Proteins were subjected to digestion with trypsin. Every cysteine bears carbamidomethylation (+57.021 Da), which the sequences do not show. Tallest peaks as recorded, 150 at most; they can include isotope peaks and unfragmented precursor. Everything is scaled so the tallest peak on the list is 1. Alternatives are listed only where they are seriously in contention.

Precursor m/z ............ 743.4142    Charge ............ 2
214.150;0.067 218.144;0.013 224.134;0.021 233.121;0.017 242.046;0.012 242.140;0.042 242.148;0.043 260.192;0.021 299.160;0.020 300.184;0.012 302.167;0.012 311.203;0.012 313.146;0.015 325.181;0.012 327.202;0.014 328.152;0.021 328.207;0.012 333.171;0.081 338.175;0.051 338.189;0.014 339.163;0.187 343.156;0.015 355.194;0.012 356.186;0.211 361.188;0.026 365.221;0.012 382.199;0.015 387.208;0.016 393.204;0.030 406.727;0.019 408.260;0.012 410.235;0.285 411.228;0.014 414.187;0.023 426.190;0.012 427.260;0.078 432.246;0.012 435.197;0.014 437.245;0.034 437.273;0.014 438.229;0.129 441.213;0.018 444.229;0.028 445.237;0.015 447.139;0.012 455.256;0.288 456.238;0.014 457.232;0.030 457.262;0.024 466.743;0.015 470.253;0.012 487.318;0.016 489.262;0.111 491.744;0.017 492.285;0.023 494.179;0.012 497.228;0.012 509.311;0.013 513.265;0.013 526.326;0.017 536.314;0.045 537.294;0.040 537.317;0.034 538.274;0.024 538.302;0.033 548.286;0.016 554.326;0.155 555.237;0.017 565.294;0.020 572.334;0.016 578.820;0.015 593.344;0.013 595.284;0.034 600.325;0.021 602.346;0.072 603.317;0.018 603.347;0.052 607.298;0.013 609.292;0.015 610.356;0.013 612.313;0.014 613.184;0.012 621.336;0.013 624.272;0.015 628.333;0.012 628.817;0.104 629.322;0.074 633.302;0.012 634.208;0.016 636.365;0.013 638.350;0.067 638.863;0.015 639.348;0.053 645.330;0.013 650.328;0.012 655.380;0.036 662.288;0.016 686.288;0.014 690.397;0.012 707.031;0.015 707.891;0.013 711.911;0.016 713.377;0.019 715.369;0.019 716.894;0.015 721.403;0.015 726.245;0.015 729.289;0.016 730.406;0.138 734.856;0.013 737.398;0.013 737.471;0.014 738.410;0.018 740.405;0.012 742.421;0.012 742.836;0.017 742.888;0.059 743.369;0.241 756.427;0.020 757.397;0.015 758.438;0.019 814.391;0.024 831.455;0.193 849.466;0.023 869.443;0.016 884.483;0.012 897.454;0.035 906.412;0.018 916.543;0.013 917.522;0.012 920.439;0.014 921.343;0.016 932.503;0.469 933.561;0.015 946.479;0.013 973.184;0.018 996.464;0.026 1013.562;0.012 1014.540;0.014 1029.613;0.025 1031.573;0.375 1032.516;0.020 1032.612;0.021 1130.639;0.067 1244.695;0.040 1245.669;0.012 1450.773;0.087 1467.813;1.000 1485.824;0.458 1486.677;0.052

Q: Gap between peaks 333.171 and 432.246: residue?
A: A gap of 99.075 fits valine (V), residue mass 99.068.

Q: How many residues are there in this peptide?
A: It has 14 residues.

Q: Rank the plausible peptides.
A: QLNVVTTQLGVDAK [high, 99%]

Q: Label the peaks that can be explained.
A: 333.171 y3, 432.246 y4, 489.262 y5, 602.346 y6, 730.406 y7, 831.455 y8, 932.503 y9, 1031.573 y10, 1130.639 y11, 1244.695 y12, 242.148 b2, 356.186 b3, 455.256 b4, 554.326 b5, 655.380 b6, 756.427 b7, 884.483 b8, 713.377 y7-NH3, 1013.562 y10-H2O, 1014.540 y10-NH3, 338.189 b3-H2O, 339.163 b3-NH3, 437.245 b4-H2O, 438.229 b4-NH3, 536.314 b5-H2O, 537.294 b5-NH3, 638.350 b6-NH3, 738.410 b7-H2O, 1485.824 prec, 327.202 int. LNV, 603.347 y6 13C, 639.348 b6-NH3 13C